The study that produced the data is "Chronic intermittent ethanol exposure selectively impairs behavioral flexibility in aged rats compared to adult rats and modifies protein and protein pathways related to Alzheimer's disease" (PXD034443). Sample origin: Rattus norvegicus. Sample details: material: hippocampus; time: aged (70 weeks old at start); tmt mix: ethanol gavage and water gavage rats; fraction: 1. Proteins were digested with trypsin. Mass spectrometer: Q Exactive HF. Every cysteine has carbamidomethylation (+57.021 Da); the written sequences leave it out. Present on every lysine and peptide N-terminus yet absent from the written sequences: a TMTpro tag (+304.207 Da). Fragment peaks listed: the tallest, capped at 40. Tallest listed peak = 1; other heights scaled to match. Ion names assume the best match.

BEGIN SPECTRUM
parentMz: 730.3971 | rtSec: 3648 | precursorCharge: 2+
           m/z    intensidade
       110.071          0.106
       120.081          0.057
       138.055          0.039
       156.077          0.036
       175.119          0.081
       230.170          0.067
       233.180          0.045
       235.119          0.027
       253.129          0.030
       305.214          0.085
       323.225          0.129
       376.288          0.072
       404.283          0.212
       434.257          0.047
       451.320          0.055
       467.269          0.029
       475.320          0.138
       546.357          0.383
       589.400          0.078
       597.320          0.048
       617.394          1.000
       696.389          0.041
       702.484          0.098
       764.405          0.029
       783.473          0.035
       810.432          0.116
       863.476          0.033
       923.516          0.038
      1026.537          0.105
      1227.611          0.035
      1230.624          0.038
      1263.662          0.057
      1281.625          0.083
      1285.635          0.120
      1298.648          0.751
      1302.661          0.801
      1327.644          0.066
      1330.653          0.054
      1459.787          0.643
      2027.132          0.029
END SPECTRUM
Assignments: 175.119 = y1, 764.405 = y6, 863.476 = y7, 1026.537 = y8, 434.257 = b1, 597.320 = b2, 696.389 = b3, 810.432 = b4, 923.516 = b5, 1459.787 = p, 120.081 = immonium F, 305.214 = intact tag
Leading candidate: EYVNIQSFR 90%
Calculated mass: 1458.7792 Da | Precursor mass error: +0.3 ppm | Share of listed intensity explained: 22% | Cleavages seen: 6 of 8 | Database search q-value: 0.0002 | Neutral mass: 1458.780 Da | Stretches of unproven order: Q6-F8